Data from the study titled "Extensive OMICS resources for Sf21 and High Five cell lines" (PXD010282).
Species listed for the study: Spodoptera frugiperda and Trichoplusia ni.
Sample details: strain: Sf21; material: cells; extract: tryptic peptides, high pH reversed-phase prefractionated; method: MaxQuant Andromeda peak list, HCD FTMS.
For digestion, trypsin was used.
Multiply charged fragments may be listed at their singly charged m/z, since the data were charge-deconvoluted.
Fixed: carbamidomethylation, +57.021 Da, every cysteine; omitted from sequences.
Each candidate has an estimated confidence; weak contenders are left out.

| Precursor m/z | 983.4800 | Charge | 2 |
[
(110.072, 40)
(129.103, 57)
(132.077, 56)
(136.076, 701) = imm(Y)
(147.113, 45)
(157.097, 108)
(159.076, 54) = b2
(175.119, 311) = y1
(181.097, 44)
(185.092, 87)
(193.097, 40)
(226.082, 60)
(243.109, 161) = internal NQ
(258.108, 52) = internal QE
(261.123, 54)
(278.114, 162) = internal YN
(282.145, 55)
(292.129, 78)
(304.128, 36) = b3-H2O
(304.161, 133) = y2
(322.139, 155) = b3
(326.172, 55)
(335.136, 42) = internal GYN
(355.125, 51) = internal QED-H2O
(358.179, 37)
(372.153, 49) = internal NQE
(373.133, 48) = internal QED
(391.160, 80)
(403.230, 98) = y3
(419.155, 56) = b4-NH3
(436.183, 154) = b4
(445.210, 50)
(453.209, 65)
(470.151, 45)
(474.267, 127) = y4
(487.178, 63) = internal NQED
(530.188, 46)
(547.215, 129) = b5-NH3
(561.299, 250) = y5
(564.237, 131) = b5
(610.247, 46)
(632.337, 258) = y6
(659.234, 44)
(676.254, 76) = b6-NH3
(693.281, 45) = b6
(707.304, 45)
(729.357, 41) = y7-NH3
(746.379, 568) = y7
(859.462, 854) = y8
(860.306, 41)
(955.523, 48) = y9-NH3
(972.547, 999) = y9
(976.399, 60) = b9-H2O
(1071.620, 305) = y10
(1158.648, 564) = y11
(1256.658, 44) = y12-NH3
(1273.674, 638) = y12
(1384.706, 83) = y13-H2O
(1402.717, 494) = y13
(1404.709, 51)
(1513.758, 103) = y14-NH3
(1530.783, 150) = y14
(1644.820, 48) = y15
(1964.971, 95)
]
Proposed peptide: TGYNQEDSVILNASAVER [99%]
Elemental formula: C82H132N24O32; Calculated monoisotopic mass: 1964.9439 Da; Explained intensity: 85%; Bond coverage: 16 of 17; Specificity: one end was not made by the enzyme; Order taken from the database: T1-G2